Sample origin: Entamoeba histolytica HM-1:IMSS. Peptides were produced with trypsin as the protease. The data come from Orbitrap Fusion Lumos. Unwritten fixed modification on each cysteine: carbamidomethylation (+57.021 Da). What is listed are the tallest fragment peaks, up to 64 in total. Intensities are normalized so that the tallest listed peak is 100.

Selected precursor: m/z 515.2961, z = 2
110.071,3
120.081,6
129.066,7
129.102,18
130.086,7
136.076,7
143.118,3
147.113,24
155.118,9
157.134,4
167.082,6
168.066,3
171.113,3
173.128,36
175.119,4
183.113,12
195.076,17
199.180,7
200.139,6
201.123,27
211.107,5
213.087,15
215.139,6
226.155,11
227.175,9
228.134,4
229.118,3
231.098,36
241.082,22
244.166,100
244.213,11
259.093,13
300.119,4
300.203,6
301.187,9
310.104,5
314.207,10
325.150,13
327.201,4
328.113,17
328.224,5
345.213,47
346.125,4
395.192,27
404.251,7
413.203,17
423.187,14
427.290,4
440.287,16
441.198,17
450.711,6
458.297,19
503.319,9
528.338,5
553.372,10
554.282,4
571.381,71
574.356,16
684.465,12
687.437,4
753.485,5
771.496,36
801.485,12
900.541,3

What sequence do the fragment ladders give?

The precursor ion (m/z 515.2961, charge 2+) has a neutral mass of 1028.578 Da.

y ladder, starting at 19.018 for water plus a proton, read from the C-terminus:
y1 147.113: +128.095 = K
y2 244.166: +97.053 = P
y3 345.213: +101.047 = T
y4 458.297: +113.084 = L/I
y5 571.381: +113.084 = L/I
y6 684.465: +113.084 = L/I
y7 771.496: +87.031 = S
y8 900.541: +129.045 = E
Subtract the last y ion from the whole peptide (MH+): 129.04 = E

b ladder, read from the N-terminal end, beginning with a proton (1.007):
b2 259.093: +258.086 = possibly E + E
b3 346.125: +87.032 = S

The peptide assignment is EESILLTPK, for which the calculated mass is 1028.575 Da. The steps do not tell L from I, so the letters chosen there are not shown by the ladders.

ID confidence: very high
Peak labels:
147.113	y1
244.166	y2
345.213	y3
458.297	y4
571.381	y5
684.465	y6
771.496	y7
900.541	y8
259.093	b2
346.125	b3
129.102	y1-H2O
130.086	y1-NH3
226.155	y2-H2O
327.201	y3-H2O
440.287	y4-H2O
553.372	y5-H2O
753.485	y7-H2O
241.082	b2-H2O
328.113	b3-H2O
441.198	b4-H2O
554.282	b5-H2O
231.098	a2
173.128	internal-SI-CO
183.113	internal-SI-H2O
199.180	internal-IL-CO
201.123	internal-SI
215.139	internal-LT
227.175	internal-IL
314.207	internal-SIL
328.224	internal-LLT
427.290	internal-SILL
Probably co-isolated: EVNLAVSGIK (2+, m/z 515.30): b2 229.118, y4 404.251, y5 503.319, y6 574.356, y7 687.437, y8 801.485